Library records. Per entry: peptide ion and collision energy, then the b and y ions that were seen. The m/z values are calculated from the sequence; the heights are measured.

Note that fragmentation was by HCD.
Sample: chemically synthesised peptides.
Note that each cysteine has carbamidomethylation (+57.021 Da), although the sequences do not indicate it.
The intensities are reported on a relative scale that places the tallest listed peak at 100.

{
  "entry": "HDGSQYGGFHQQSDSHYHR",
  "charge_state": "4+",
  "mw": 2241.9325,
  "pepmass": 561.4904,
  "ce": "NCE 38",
  "peakList": [[175.119, 73, "y1"], [253.093, 55, "b2"], [301.135, 10, "y7+++"], [306.654, 22, "y4++"], [310.115, 7, "b3"], [312.178, 47, "y2"], [350.170, 39, "y5++"], [397.147, 20, "b4"], [432.194, 19, "y10+++"], [451.199, 5, "y7++"], [475.241, 100, "y3"], [515.228, 6, "y8++"], [525.205, 52, "b5"], [573.585, 7, "y14+++"], [579.258, 9, "y9++"], [612.300, 40, "y4"], [647.787, 25, "y10++"], [671.782, 6, "b12++"], [690.281, 6, "b18+++"], [699.332, 33, "y5"], [749.832, 7, "y12++"], [772.811, 10, "b14++"], [778.343, 35, "y13++"], [802.311, 17, "b8"], [814.359, 12, "y6"], [859.875, 17, "y14++"], [901.391, 22, "y7"], [949.380, 13, "b9"], [1029.450, 26, "y8"], [1086.439, 7, "b10"], [1157.508, 21, "y9"]]
}

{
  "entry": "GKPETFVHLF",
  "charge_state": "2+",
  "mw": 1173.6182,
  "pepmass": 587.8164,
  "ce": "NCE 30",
  "peakList": [[166.086, 3, "y1"], [186.124, 58, "b2"], [279.170, 14, "y2"], [283.176, 2, "b3"], [380.205, 1, "b7++"], [382.211, 1, "y6++"], [412.219, 2, "b4"], [416.229, 39, "y3"], [448.735, 16, "b8++"], [495.258, 100, "y8++"], [505.277, 4, "b9++"], [513.267, 1, "b5"], [515.298, 8, "y4"], [559.306, 4, "y9++"], [660.335, 1, "b6"], [662.366, 6, "y5"], [759.404, 7, "b7"], [763.414, 24, "y6"], [892.456, 13, "y7"], [896.462, 7, "b8"], [989.509, 72, "y8"]]
}

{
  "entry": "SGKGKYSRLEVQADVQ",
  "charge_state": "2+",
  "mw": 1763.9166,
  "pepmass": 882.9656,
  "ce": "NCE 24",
  "peakList": [[147.076, 5, "y1"], [273.156, 5, "b3"], [458.272, 5, "b5"], [560.267, 6, "y5"], [667.365, 12, "b12++"], [702.883, 16, "b13++"], [760.397, 79, "b14++"], [809.931, 100, "b15++"], [810.939, 29, "y14++"], [1106.595, 6, "b10"], [1205.664, 11, "b11"], [1307.659, 6, "y11"], [1333.722, 5, "b12"], [1492.775, 6, "y13"], [1519.786, 6, "b14"]]
}

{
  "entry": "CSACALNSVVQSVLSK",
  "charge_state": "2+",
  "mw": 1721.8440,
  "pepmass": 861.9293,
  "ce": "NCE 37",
  "peakList": [[147.113, 38, "y1"], [234.145, 54, "y2"], [248.070, 45, "b2"], [319.107, 100, "b3"], [347.229, 54, "y3"], [446.297, 16, "y4"], [479.138, 10, "b4"], [533.329, 53, "y5"], [661.388, 34, "y6"], [663.259, 10, "b6"], [760.456, 48, "y7"], [859.525, 16, "y8"], [946.557, 17, "y9"], [1060.600, 35, "y10"], [1173.684, 20, "y11"], [1244.721, 11, "y12"]]
}